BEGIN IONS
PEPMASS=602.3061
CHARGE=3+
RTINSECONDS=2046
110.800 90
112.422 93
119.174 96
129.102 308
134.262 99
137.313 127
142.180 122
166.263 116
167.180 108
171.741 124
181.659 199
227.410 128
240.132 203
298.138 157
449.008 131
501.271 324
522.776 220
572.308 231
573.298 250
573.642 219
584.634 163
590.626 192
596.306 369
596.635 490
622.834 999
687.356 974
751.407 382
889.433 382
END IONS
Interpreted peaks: 501.27 y13 3+, 522.78 y9 2+, 572.31 y10 2+, 573.30 y15 3+, 596.31 precursor-H2O 3+, 596.64 precursor-NH3 3+, 622.83 y11 2+, 687.36 y12 2+, 751.41 y13 2+
Candidates, best first:
- SSEKETVTPTSERPTR [90%]
Mods: none; Explained intensity: 58%; Bond coverage: 6 of 15; Precursor neutral mass: 1803.896 Da; Order not shown by the fragments: S2-E3, T8-R16

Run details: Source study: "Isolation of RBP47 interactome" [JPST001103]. The sample derives from Arabidopsis thaliana. Sample details: material: leaf; extract: anti-GFP immunoprecipitate, on-bead tryptic digest. The peptides result from digestion with trypsin. MS instrument: LTQ Orbitrap.